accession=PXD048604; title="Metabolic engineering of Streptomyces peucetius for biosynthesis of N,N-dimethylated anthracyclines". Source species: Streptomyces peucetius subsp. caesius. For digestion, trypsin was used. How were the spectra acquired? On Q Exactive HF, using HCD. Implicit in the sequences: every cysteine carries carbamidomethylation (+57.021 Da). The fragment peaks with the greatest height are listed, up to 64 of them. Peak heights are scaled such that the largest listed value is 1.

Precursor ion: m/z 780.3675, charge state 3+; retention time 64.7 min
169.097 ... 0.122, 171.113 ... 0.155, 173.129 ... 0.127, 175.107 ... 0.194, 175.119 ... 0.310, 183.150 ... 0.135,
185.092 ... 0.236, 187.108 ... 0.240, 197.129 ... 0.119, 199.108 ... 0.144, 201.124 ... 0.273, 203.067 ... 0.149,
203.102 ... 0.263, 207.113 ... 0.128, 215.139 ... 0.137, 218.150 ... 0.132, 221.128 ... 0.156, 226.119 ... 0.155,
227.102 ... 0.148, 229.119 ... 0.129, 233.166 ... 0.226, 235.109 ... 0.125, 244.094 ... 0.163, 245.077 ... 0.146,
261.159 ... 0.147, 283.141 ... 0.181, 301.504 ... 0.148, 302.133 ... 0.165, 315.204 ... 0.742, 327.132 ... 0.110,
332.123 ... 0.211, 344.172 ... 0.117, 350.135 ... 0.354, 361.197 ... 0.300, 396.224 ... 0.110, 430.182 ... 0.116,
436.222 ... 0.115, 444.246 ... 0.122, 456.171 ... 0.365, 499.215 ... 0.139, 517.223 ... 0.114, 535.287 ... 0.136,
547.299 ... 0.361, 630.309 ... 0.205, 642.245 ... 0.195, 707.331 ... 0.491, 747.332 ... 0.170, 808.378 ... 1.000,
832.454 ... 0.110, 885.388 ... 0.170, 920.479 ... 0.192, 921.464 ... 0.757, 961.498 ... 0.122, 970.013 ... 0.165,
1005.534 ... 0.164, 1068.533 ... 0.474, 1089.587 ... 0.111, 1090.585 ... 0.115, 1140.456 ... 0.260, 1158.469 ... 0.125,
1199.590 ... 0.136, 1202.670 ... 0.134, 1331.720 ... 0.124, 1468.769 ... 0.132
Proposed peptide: [-17.0265]-QTNEWKDGESLFLTCSVWR
Confidence: very strong
PTMs: cyclisation to pyroglutamate on the N-terminus
Precursor error: +5.1 ppm
Matched intensity: 38%
Cleavages seen: 11 of 18
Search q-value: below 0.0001
Protein's organism: Streptomyces peucetius
Stretches of unproven order: Q1-N3, K6-S10, S16-V17
Fragment annotation: 808.378 y6, 921.464 y7, 707.331 y5, 1068.533 y8, 456.171 b4, 547.299 y4, 175.119 y1, 361.197 y2, 1140.456 b10-H2O, 185.092 a2, 642.245 b5, 1158.469 b10, 344.172 y2-NH3, 327.132 b3
Probably mixed in: TTFSDVAGSDEAVEELHEIKEFLQEPAK [z=4] - 203.102 b2, 218.150 y2, 315.204 y3, 444.246 y4, 832.454 y7, 961.498 y8, 1331.720 y11